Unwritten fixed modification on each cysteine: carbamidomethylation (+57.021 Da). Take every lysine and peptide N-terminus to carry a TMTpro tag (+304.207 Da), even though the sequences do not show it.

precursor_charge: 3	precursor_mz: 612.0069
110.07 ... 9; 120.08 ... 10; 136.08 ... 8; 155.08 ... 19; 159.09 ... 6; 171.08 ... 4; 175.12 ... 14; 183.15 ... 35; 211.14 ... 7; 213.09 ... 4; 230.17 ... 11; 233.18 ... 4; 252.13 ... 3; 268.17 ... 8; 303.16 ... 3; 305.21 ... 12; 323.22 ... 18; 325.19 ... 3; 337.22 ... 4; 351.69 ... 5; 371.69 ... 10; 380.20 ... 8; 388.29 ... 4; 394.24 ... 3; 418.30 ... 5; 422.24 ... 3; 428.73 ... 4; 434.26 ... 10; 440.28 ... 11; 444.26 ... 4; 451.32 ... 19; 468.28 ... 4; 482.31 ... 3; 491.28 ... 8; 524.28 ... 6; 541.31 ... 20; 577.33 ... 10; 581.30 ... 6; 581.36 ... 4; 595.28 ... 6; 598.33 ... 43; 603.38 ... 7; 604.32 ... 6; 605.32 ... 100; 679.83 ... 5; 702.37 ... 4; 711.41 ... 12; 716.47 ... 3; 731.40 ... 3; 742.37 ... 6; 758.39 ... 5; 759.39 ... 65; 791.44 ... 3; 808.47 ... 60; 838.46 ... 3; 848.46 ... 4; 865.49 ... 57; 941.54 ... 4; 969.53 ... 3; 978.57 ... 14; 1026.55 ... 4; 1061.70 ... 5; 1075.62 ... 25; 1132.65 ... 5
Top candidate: EGNPGPLGPIGPP(ox)GVR
Confidence: 0.70
Neutral mass: 1832.999 Da
Assignments:
internal PG: 155.08
internal P(ox)G: 171.08
y1: 175.12
internal PL-CO: 183.15
internal PL: 211.14
internal PGP: 252.13
internal GPL: 268.17
whole tag: 305.21
internal GPLG: 325.19
internal PGPLG: 422.24
b1: 434.26
y4: 444.26
b2: 491.28
y5-NH3: 524.28
y5: 541.31
a3: 577.33
y6-NH3: 581.30
y6: 598.33
b3: 605.32
b4: 702.37
y7: 711.41
a5: 731.40
b5-NH3: 742.37
b5: 759.39
y8-NH3: 791.44
y8: 808.47
y9-NH3: 848.46
y9: 865.49
a7: 941.54
b7: 969.53
y10: 978.57
b8: 1026.55
y11: 1075.62
y12: 1132.65

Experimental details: Sample source (organism): Homo sapiens. Peptides were generated by digestion with trypsin. Run on Orbitrap Exploris 480, fragmented with HCD.